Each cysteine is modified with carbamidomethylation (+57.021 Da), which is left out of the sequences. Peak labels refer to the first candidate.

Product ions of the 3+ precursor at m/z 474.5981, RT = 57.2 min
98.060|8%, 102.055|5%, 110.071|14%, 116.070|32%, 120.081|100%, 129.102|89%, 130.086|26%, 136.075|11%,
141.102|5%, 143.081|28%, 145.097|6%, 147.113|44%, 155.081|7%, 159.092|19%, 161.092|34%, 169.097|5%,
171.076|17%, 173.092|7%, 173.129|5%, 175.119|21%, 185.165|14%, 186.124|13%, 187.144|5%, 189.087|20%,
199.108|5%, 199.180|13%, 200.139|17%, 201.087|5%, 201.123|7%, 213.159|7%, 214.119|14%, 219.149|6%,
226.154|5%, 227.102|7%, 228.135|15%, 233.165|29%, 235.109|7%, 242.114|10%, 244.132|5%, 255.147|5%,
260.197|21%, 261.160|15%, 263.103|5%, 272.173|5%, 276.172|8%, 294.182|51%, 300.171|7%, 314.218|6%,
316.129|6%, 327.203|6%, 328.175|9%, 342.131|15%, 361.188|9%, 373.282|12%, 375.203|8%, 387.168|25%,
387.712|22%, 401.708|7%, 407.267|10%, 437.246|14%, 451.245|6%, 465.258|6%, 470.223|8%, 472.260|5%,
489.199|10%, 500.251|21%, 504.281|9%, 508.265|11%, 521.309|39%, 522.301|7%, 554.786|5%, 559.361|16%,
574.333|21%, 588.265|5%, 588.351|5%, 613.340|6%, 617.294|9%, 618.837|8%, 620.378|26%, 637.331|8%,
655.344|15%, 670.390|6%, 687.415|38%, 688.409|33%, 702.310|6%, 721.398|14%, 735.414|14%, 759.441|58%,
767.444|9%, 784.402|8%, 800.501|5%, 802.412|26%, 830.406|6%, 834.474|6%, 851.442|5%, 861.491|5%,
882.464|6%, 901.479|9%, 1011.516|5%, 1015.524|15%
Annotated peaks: {"102.055": "immonium E", "120.081": "immonium F", "129.102": "y(1)-H2O", "130.086": "y(1)-NH3", "147.113": "y(1)", "169.097": "b(2)-NH3", "186.124": "b(2)", "261.160": "y(4)(2+)", "276.172": "y(2)-H2O", "294.182": "y(2)", "314.218": "b(3)", "327.203": "internal VNI", "328.175": "b(6)(2+)", "342.131": "internal PED", "361.188": "internal FVN", "375.203": "internal NIF", "401.708": "b(7)(2+)", "407.267": "y(3)", "451.245": "b(8)(2+)", "470.223": "internal KPED", "489.199": "internal PEDF", "504.281": "y(4)-NH3", "508.265": "b(9)(2+)", "521.309": "y(4)", "522.301": "b(5)-H2O", "554.786": "y(9)(2+)", "588.265": "internal PEDFV", "618.837": "y(10)(2+)", "620.378": "y(5)", "637.331": "b(6)-H2O", "655.344": "b(6)", "702.310": "internal PEDFVN", "767.444": "y(6)", "784.402": "b(7)-H2O", "802.412": "b(7)", "882.464": "y(7)", "901.479": "b(8)", "1011.516": "y(8)", "1015.524": "b(9)"}
Likeliest peptide: GKKPEDFVNIFK - 99%
Calculated mass: 1420.7715 Da
Error: +0.7 ppm
Bond coverage: 10 of 11
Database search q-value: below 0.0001
From protein: Digestive organ expansion factor-like protein (TGME49_270960, S8EYG2)
Location: 788-799
Organism: Toxoplasma gondii
Observed mass: 1420.772 Da

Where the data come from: The specimen is from Toxoplasma gondii ME49. Sample conditions: strain: ME49; extract: in-gel tryptic digest. The enzyme used for digestion was trypsin. Run on Orbitrap Eclipse.